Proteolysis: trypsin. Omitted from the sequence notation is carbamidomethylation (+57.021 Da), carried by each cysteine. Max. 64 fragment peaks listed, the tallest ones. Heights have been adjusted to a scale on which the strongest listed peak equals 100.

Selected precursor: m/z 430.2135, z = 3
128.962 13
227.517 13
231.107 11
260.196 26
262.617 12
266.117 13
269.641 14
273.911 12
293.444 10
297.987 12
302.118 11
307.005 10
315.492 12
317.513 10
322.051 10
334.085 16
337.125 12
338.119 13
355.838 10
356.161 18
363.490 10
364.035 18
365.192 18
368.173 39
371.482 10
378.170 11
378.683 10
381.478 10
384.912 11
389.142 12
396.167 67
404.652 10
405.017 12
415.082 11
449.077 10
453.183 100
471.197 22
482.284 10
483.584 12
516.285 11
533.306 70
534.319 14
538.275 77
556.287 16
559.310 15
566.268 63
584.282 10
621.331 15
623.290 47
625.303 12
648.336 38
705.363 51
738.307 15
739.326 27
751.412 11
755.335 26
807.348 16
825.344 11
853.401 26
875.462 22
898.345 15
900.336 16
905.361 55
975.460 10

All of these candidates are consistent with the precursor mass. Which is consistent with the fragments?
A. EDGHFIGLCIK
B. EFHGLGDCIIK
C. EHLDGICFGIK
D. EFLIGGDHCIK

B
The b and y ion matches total 2 for A, 7 for B, 2 for C and 1 for D.

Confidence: 99%
Annotation: y2 = 260.196 | int(HGLG) = 365.192 | b3-H2O = 396.167 | b4-H2O = 453.183 | b4 = 471.197 | y4-NH3 = 516.285 | y4 = 533.306 | a5 = 556.287 | b5-H2O = 566.268 | b5 = 584.282 | b6-H2O = 623.290 | y5 = 648.336 | y6 = 705.363 | y8 = 875.462 | b8-H2O = 898.345